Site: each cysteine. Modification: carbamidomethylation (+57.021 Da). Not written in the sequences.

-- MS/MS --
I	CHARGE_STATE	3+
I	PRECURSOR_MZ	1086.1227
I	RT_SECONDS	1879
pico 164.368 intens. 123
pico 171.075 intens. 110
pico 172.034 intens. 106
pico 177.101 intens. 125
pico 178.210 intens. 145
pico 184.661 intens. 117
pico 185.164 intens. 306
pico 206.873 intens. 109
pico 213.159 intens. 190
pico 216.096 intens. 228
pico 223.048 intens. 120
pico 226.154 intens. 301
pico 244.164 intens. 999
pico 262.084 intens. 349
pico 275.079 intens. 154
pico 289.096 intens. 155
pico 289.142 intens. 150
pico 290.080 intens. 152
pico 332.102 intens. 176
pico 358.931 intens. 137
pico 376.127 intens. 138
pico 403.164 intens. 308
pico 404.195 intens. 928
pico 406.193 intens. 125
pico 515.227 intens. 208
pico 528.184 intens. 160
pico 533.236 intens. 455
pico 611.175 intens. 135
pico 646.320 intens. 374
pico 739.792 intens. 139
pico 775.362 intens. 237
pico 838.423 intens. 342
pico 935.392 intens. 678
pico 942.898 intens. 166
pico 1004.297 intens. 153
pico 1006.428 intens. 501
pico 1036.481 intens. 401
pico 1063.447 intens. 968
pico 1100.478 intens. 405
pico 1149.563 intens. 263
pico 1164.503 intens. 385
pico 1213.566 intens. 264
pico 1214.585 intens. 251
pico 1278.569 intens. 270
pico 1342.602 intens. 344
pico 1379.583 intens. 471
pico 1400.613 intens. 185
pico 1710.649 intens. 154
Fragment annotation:
mz,ion
244.164,y2
1063.447,y9
404.195,y3
935.392,y7
1006.428,y8
1379.583,y12
533.236,y4
1100.478,b9
1036.481,b9-CH4SO
1164.503,y10
646.320,y5
262.084,internal-NM[Oxidation]
1342.602,b11
838.423,b7
403.164,internal-CEI
185.164,a2
226.154,y2-H2O
1213.566,b10
1149.563,b10-CH4SO
775.362,y6
216.096,internal-TN
515.227,y4-H2O
213.159,b2
332.102,internal-GNC
528.184,internal-HQM[Oxidation]D
289.096,internal-GAC
275.079,internal-NC
290.080,internal-CE
376.127,internal-NCT
Call: VLNM[Oxidation]VHQM[Oxidation]DLEGFGNCTNTGACEIECPK, 99%
Modifications: oxidation on M4 and oxidation on M8
Molecular formula: C132H210N38O48S5
Monoisotopic mass: 3255.3763 Da
Mass error: -9.2 ppm
Intensity explained: 79%
Cleavages seen: 15 of 27
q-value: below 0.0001
Protein: Succinate dehydrogenase/fumarate reductase iron-sulfur subunit (Fjoh_0675, A5FM51)
Location: 200-227
Stretches of unproven order: V1-L2, N3-Q7, M8-D9, G12-C16, T17-N18, P27-K28

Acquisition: Organism(s): Flavobacterium johnsoniae UW101. Conditions of this sample: strain: UW101; material: soluble fraction; extract: SDS-PAGE gel bands, trypsin digest. Peptides were generated by digestion with trypsin. For these measurements the instrument was Orbitrap Fusion Lumos.